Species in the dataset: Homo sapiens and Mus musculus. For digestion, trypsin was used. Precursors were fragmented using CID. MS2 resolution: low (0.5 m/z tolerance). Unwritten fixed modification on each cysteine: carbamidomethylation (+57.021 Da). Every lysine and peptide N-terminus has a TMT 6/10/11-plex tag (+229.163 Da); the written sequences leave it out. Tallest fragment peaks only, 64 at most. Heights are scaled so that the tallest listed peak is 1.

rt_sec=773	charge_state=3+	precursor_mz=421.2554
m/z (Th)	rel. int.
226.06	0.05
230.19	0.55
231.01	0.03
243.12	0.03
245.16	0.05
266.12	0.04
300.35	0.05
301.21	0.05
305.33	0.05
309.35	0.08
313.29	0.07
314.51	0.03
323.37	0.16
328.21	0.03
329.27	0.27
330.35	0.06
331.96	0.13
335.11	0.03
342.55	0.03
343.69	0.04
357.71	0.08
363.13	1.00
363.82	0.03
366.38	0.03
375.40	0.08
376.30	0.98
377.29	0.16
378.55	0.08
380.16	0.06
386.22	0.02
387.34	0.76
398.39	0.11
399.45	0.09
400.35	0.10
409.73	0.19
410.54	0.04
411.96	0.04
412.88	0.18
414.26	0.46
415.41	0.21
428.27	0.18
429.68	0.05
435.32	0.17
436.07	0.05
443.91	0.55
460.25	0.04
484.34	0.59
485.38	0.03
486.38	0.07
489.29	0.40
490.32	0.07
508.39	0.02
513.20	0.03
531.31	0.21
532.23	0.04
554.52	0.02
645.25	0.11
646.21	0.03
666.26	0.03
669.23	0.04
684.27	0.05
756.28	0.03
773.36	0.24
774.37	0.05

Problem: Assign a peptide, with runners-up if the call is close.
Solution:
1. ETANQLK: fairly high, 95%

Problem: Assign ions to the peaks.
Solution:
y1 376.30
b5²⁺ 387.34
b6²⁺ 443.91
y2 489.29
b5 773.36
b3 531.31
y1 isotope 377.29
b4²⁺ 323.37
b4 645.25
y2 isotope 490.32
b5 isotope 774.37
b3 isotope 532.23
b2 460.25
b4 isotope 646.21

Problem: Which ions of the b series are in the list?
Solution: b2, b3, b4, b5 and b6.

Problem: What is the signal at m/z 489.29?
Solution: Ion: y2. m/z: 489.29. Corresponds to the last 2 residues (LK), charge 1+.

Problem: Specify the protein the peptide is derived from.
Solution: Lysosome membrane protein 2 (Scarb2, O35114, Mus musculus), residues 420 to 426.